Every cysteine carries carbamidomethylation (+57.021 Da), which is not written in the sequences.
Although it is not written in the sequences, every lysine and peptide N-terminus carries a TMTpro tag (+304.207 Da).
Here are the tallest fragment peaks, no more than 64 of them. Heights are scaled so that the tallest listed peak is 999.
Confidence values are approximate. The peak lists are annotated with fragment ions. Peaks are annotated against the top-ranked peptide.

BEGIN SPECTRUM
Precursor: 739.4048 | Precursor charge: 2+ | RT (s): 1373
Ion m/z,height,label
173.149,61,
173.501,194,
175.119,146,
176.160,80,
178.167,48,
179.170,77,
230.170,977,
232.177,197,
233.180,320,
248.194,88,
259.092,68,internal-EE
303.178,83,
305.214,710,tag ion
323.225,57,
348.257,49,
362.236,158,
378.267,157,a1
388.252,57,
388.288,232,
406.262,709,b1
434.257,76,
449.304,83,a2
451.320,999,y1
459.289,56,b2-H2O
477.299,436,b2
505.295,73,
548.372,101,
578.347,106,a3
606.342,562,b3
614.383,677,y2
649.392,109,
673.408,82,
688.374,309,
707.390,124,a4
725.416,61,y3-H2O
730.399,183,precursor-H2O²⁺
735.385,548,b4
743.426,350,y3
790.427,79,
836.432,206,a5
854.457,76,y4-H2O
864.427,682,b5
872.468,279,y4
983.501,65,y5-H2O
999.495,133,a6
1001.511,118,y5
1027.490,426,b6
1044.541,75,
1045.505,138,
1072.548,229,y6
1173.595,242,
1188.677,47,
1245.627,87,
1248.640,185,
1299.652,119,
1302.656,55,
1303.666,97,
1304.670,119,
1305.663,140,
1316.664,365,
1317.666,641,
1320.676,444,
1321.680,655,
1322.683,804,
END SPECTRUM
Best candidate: TAEEEYK, almost certain
Mods: only the fixed ones
Formula: C53[13C]14H106N10[15N]4O22
Share of listed intensity explained: 51%
Bonds covered: 6 of 6
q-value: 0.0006
Protein match: Rho-associated protein kinase 1 (Rock1, Q63644)
Location: 968-974
Taxon: Rattus norvegicus
Precursor neutral mass: 1476.795 Da
Order not fixed by the main ion series: none

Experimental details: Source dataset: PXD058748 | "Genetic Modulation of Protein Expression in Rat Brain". Organism: Rattus norvegicus. Sample details: material: whole brain. Enzyme used for proteolysis: trypsin. Run on Orbitrap Fusion, fragmented with HCD.